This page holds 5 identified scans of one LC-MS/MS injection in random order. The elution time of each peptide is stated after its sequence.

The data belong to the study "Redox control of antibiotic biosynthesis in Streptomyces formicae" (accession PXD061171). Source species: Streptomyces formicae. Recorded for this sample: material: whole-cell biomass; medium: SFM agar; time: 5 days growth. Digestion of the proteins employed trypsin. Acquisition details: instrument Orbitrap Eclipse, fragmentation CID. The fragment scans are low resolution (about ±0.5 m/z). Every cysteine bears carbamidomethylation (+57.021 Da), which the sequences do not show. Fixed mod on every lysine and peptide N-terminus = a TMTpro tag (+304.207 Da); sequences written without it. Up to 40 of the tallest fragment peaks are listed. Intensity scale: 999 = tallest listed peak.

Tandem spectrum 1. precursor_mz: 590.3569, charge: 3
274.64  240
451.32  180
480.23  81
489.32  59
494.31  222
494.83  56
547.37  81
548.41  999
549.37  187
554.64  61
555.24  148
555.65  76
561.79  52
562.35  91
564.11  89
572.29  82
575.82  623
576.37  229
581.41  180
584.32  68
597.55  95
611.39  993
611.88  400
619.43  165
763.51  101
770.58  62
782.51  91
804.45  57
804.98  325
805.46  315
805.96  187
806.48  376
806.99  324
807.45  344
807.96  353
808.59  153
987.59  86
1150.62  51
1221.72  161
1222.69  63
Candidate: REALGGVYAPK
P(correct): 99%
Annotation: {"y2^2": 274.64, "y1": 451.32, "y7-H2O^2": 489.32, "b7^2": 494.31, "y2": 548.41, "y2 13C": 549.37, "y8^2": 555.24, "a2": 562.35, "b2-H2O": 572.29, "b8^2": 575.82, "precursor-H2O^3": 584.32, "b9^2": 611.39, "y3": 619.43, "y4": 782.51, "b7": 987.59, "b8": 1150.62, "b9": 1221.72, "b9 13C": 1222.69}
Eluted at 58.1 min

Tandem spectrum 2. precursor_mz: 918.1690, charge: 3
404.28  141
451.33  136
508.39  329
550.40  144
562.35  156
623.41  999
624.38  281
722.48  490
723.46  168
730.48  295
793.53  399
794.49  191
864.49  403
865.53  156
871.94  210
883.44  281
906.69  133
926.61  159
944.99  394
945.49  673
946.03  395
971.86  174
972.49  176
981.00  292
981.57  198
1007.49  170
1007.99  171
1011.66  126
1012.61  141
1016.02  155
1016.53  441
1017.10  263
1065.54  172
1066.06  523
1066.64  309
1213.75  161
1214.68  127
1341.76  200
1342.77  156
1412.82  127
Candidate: VGTPAPVTWQATNNFAAVDGK
P(correct): 99%
Annotation: {"b1": 404.28, "y1": 451.33, "y2": 508.39, "b3": 562.35, "y3": 623.41, "y3 13C": 624.38, "y4": 722.48, "y4 13C": 723.46, "b5": 730.48, "y5": 793.53, "y5 13C": 794.49, "y6": 864.49, "y6 13C": 865.53, "b14^2": 871.94, "b7": 926.61, "b15^2": 945.49, "b16^2": 981.00, "y7": 1011.66, "b17^2": 1016.53, "b18^2": 1066.06, "b9": 1213.75, "b9 13C": 1214.68, "b10": 1341.76, "b10 13C": 1342.77, "b11": 1412.82}
Eluted at 81.8 min

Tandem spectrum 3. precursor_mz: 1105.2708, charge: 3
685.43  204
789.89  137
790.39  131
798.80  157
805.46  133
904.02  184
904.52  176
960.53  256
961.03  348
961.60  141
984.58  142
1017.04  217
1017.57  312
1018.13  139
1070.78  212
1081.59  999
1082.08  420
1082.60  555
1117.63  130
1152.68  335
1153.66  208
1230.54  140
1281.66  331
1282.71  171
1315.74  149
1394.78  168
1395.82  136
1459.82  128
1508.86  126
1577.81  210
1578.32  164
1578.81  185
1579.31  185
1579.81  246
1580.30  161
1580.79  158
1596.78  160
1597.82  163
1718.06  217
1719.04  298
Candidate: GSNLEFSLGYSHPILIEAPEGISFK
P(correct): 99%
Annotation: {"y3": 685.43, "b12-H2O^2": 789.89, "b12^2": 798.80, "b5": 805.46, "b14^2": 904.02, "b15^2": 960.53, "y6": 984.58, "b16^2": 1017.04, "y8 or b8": 1152.68, "b20^2": 1230.54, "y9": 1281.66, "y9 13C": 1282.71, "y10": 1394.78, "y10 13C": 1395.82, "b11": 1459.82, "b12-NH3": 1579.81, "b12": 1596.78, "b12 13C": 1597.82, "y13": 1718.06}
Eluted at 96.2 min

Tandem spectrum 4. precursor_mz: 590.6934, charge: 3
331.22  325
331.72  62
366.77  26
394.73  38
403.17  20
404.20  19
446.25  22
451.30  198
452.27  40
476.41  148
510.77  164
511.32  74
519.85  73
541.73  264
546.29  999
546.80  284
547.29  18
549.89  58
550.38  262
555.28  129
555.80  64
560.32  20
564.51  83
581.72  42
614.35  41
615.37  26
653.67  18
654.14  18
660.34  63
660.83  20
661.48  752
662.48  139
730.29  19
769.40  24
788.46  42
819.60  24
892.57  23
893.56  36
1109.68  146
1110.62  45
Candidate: LQEIYSAPIK
P(correct): 99%
Annotation: {"y3^2": 331.22, "y4^2": 366.77, "y1": 451.30, "y1 13C": 452.27, "b5^2": 476.41, "b6-H2O^2": 510.77, "b6^2": 519.85, "b2 or b7-H2O^2": 546.29, "b7^2": 555.28, "y2": 564.51, "b9^2": 660.34, "y3": 661.48, "y3 13C": 662.48, "b4": 788.46, "y5": 819.60, "b7": 1109.68, "b7 13C": 1110.62}
Eluted at 78.6 min

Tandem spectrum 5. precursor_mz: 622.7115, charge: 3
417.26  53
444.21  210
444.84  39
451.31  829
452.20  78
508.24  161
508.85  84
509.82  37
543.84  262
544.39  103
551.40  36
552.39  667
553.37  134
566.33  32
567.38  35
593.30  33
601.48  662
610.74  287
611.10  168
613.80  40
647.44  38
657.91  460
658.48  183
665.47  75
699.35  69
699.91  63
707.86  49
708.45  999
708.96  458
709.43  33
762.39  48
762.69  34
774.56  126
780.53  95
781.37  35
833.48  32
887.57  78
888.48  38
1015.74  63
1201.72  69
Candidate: ILDQLQADLTK
P(correct): 99%
Annotation: {"y5-H2O^2": 417.26, "b5^2": 444.21, "y1": 451.31, "y1 13C": 452.20, "b6^2": 508.24, "b7^2": 543.84, "y2": 552.39, "y2 13C": 553.37, "b8^2": 601.48, "y8^2": 610.74, "y3-H2O": 647.44, "b9^2": 657.91, "y3": 665.47, "b10^2": 708.45, "b4": 774.56, "y4": 780.53, "y4 13C": 781.37, "b5": 887.57, "b5 13C": 888.48, "b6": 1015.74, "b8": 1201.72}
Eluted at 97.7 min